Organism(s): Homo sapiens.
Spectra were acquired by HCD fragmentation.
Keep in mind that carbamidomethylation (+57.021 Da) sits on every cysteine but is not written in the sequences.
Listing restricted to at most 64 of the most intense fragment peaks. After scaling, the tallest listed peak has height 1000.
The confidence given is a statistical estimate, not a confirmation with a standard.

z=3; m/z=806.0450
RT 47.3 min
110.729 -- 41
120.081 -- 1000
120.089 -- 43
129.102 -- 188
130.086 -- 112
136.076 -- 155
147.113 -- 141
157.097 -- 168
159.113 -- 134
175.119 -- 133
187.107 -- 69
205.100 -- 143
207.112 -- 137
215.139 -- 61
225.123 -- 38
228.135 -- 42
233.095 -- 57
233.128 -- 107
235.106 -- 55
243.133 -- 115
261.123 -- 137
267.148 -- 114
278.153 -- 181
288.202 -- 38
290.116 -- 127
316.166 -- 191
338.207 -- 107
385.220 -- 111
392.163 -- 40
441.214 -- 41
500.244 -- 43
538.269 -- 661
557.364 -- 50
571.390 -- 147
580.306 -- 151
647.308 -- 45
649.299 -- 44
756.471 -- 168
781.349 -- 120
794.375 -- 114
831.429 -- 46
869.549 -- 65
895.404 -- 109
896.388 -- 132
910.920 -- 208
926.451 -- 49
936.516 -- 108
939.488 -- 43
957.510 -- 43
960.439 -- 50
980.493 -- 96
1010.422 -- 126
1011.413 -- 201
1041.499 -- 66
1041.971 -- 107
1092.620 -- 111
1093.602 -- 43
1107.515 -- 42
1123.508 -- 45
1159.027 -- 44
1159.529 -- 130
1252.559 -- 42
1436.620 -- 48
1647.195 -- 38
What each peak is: 120.081 is immonium F | 129.102 is y1-H2O | 130.086 is y1-NH3 | 136.076 is immonium Y | 147.113 is y1 | 159.113 is a2 | 187.107 is b2 | 207.112 is int(SF-CO) | 215.139 is int(Q(deam)I-CO) | 235.106 is int(SF) | 243.133 is int(Q(deam)I) | 261.123 is y2-NH3 | 278.153 is y2 | 316.166 is b3-H2O | 385.220 is int(DLR) | 392.163 is int(PYM) | 441.214 is y3 | 500.244 is int(DLRD) | 538.269 is y4 | 647.308 is b11 2+ | 649.299 is y5-H2O | 781.349 is y6 | 895.404 is y7 | 910.920 is y15 2+ | 980.493 is b8 | 1010.422 is y8 | 1041.971 is y17 2+ | 1123.508 is y9 | 1159.027 is y19 2+ | 1252.559 is y10 | 1436.620 is y12
Best candidate: VSFFDLRDPSQ(deam)IDNNEPYMK
ID confidence: confident, 98%
Theoretical neutral mass: 2415.1053 Da; Precursor mass error: +3.3 ppm; Share of listed intensity explained: 61%; Bond coverage: 14 of 19; Species: Homo sapiens; Order taken from the database: F4-D5, L6-D8, P9-S10, N15-E16